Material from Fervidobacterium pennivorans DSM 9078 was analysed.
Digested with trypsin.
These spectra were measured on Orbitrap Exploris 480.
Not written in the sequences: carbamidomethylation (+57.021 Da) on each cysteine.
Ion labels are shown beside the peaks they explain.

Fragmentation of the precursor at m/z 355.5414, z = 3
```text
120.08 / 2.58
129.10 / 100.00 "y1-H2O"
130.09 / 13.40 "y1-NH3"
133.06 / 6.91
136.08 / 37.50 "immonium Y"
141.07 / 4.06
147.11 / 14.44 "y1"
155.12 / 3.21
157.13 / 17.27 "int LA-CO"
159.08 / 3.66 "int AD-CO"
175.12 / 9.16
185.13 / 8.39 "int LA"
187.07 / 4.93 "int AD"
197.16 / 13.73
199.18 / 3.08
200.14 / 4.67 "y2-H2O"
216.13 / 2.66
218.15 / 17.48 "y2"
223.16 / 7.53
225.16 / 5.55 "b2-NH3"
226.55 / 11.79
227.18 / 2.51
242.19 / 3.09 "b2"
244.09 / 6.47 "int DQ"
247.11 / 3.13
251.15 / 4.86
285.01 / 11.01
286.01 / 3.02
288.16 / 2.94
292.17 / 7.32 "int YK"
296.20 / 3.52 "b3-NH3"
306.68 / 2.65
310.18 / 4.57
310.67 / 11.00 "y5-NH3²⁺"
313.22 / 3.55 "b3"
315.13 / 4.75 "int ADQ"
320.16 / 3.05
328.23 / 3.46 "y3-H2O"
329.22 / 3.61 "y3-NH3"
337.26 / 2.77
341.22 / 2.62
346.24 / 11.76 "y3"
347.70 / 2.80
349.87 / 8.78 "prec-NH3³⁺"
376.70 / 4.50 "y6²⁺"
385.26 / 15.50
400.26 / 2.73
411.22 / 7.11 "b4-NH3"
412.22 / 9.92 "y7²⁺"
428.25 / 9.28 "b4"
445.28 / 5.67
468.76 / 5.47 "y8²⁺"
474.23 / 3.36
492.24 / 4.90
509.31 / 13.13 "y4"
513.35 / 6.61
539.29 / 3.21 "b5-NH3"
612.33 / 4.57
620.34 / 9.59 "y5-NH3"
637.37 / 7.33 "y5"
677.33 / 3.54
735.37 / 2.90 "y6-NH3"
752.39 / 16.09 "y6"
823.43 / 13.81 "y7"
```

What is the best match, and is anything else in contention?
KLADQYKAK (0.99)

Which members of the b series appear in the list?
b2, b3 and b4.